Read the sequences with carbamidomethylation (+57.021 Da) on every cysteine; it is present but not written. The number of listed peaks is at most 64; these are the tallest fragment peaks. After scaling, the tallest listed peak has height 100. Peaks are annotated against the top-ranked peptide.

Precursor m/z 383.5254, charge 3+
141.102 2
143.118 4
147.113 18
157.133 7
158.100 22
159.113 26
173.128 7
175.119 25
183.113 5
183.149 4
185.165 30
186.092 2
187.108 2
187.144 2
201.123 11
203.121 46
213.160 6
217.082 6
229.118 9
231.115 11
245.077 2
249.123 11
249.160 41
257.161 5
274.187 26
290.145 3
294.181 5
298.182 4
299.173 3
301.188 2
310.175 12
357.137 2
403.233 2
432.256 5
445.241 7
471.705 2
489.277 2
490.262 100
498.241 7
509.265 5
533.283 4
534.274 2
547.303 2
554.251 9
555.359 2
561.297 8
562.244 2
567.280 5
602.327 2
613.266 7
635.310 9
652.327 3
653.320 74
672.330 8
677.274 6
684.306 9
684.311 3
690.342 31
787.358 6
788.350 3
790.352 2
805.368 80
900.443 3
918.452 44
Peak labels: 147.113 y1; 432.256 y3; 561.297 y4; 690.342 y5; 805.368 y6; 918.452 y7; 509.265 y8++; 231.115 b2; 672.330 y5-H2O; 787.358 y6-H2O; 788.350 y6-NH3; 900.443 y7-H2O; 203.121 a2
Peptide call: MVLDEEREK, 99%
Modifications: none | Error: +0.0 ppm | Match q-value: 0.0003 | Protein: Methylmalonic aciduria type A homolog, mitochondrial (mmaa-1, Q22111) | Protein positions: 106-114 | Precursor neutral mass: 1147.554 Da

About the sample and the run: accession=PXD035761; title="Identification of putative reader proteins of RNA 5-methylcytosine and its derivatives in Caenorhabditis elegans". The sample is from Caenorhabditis elegans. The sample: material: whole worm lysate, RNA bait pulldown; time: gravid adult; medium: NGM plates with E. coli HB101. Proteolysis was carried out with trypsin. The instrument was Q Exactive. Fragment m/z values are singly charged equivalents where a charge could be assigned, and as recorded otherwise.